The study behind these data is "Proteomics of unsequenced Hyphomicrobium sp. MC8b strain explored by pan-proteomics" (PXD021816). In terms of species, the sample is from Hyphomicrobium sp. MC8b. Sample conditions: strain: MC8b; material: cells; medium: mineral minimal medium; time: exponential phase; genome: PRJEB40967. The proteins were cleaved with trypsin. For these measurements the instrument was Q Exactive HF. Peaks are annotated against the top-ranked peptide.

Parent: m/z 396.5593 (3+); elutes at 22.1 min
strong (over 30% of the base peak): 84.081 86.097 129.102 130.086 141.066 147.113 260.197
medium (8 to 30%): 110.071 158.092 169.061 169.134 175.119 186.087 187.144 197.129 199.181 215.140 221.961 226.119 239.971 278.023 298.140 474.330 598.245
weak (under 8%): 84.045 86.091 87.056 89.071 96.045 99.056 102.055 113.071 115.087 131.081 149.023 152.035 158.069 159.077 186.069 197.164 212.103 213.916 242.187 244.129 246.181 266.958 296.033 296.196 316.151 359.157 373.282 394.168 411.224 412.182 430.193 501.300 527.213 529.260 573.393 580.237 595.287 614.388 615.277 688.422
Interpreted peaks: 147.113 = y(1) +K, 260.197 = y(2) +I, 373.282 = y(3) +I, 187.144 = y(3)^2+, 474.330 = y(4) +T, 573.393 = y(5) +V, 688.422 = y(6) +D, 186.087 = b(2) +AN, 615.277 = b(6), 129.102 = y(1)-H2O, 130.086 = y(1)-NH3, 242.187 = y(2)-H2O, 169.061 = b(2)-NH3, 598.245 = b(6)-NH3, 158.092 = a(2), 197.129 = internal TI-H2O, 215.140 = internal TI, 244.129 = internal DK, 298.140 = internal DVT-H2O, 316.151 = internal DVT, 359.157 = internal DKD, 430.193 = internal ADKD, 84.081 = immonium K-NH3, 86.097 = immonium L/I, 87.056 = immonium N
Proposed sequence: ANADKDVTIIK (confidence 0.99)
Mods: none; Elemental formula: C51H90N14O18; Calculated monoisotopic mass: 1186.6558 Da; Share of listed intensity explained: 69%; Bonds covered: 7 of 10; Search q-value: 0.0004; Protein match: Protein HflC (SAMN04488557_2655, A0A1I7NPX8); Location: 207-217; Precursor neutral mass: 1186.656 Da